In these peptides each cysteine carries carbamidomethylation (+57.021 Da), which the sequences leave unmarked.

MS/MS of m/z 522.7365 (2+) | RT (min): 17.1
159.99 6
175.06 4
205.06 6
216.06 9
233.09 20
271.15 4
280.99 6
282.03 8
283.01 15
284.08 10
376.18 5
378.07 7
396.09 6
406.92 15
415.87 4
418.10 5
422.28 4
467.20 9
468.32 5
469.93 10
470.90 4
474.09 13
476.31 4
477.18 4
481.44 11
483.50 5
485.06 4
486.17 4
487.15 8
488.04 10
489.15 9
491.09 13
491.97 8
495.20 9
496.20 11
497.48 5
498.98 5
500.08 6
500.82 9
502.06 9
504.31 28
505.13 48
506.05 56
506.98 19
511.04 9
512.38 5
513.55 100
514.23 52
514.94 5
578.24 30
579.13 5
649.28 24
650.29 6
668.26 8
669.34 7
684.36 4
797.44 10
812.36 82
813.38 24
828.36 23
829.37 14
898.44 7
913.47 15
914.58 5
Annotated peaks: 491.09 y4, 578.24 y5 +S, 649.28 y6 +A, 812.36 y7 +Y, 406.92 y7²⁺, 913.47 y8 +T, 233.09 b2 +MT, 396.09 b3 +Y, 467.20 b4 +A, 898.44 b8, 216.06 b2-NH3, 378.07 b3-H2O, 205.06 a2, 513.55 prec-H2O²⁺, 579.13 y5 M+1, 650.29 y6 M+1, 813.38 y7 M+1, 914.58 y8 M+1
Putative IDs:
#1 MTYASTNEK (0.99)
Modified residues: none; Theoretical neutral mass: 1043.4594 Da; Share of listed intensity explained: 43%; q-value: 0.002; Neutral mass: 1043.458 Da; Order not shown by the fragments: T6-E8

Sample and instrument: Proteolysis was carried out with trypsin. Fragmentation was done with CID. Low-resolution MS/MS; allow 0.5 m/z on fragment masses.